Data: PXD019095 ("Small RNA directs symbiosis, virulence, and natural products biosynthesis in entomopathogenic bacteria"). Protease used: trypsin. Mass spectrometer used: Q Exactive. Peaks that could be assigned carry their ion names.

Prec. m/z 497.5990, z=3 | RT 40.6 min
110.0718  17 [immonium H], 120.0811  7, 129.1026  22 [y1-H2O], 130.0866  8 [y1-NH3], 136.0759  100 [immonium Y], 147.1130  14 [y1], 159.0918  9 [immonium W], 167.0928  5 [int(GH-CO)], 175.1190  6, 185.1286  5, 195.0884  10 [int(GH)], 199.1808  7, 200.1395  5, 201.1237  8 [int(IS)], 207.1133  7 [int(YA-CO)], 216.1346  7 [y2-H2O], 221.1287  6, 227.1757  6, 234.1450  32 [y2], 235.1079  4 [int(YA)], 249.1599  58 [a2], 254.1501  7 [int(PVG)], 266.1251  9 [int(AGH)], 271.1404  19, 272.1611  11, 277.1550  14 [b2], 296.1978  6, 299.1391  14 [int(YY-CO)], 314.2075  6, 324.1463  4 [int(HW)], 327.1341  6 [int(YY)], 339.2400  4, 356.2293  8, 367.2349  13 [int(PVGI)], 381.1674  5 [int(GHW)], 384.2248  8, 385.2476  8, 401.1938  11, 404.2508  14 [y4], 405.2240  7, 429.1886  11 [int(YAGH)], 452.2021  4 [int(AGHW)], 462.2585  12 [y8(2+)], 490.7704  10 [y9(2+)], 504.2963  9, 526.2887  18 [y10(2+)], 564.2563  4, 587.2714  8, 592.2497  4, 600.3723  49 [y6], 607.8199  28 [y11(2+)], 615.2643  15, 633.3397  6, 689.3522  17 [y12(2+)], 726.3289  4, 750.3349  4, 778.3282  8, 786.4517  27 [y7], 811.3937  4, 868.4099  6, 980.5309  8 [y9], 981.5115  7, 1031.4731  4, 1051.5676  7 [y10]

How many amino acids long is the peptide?
Residue count: 13.

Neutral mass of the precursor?
1489.775 Da, where the mass equals 3 times (m/z − 1.00728).

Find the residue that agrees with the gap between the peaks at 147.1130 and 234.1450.
Observed 87.0320, residue mass 87.0320, matched to serine (S).

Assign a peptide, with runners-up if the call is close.
IYYAGHWPVGISK
Confidence: 99%

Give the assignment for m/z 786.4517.
The m/z 786.4517 peak is y7, meaning the last 7 residues (WPVGISK), charge 1+.

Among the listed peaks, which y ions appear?
y1, y2, y4, y6, y7, y8, y9, y10, y11 and y12.